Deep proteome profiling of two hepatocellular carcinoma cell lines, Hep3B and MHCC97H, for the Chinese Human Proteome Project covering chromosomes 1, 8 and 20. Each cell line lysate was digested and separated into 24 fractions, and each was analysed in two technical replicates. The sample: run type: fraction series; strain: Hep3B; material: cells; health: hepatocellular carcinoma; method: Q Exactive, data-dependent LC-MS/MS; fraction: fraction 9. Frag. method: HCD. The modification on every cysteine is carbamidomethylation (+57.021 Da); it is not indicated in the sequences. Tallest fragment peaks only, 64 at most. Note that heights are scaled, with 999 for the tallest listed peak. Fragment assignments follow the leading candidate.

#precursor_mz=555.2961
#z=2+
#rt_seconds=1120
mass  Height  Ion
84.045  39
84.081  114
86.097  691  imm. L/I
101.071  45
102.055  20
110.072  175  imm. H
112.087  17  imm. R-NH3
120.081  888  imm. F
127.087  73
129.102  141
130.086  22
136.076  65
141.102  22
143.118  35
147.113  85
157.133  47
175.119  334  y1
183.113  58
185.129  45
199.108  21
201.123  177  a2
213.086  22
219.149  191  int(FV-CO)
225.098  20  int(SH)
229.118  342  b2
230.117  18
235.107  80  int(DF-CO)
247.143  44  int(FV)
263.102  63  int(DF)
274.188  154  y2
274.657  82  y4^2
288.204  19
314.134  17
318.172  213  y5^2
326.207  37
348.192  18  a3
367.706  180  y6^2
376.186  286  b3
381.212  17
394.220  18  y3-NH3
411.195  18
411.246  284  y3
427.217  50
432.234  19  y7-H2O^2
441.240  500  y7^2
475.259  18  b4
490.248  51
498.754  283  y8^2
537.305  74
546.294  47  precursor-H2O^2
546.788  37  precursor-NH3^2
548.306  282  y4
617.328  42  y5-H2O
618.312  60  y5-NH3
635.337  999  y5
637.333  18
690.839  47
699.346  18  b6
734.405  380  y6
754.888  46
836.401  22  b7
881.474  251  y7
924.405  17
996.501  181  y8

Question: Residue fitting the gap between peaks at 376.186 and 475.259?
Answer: For a gap of 99.073, the match is valine (V), with residue mass 99.068.

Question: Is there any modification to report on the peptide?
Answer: No, none.

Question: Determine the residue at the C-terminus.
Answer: That is arginine (R).

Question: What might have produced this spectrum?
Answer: LDFVSHHVR (confidence 99%)

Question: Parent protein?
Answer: Nucleobindin-1 (NUCB1, Q02818), residues 89 to 97.

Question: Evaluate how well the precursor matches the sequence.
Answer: m/z calculated: 555.2962. Resulting error: -0.1 ppm.